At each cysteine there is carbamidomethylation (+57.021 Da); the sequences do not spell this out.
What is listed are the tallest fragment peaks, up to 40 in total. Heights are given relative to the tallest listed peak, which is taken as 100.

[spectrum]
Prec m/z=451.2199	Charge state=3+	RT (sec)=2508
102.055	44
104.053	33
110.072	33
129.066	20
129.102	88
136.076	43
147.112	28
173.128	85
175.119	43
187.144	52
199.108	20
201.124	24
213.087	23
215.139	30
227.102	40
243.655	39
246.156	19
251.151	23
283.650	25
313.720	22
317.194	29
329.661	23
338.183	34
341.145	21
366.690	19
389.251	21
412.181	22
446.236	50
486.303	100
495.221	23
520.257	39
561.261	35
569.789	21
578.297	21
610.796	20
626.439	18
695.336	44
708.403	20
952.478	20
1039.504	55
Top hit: AGGPEPENNPTLR, about even, 60%
Measured neutral mass: 1350.638 Da
Annotated peaks:
imm. E	102.055
b2	129.066
y1	175.119
y4^2+	243.655
y3	389.251
b5	412.181
y4	486.303

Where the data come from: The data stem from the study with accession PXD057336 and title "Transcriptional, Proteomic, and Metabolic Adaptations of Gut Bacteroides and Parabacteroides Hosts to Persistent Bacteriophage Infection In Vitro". Protease: trypsin. Fragmentation was carried out by HCD, with Orbitrap Exploris 480 as the instrument.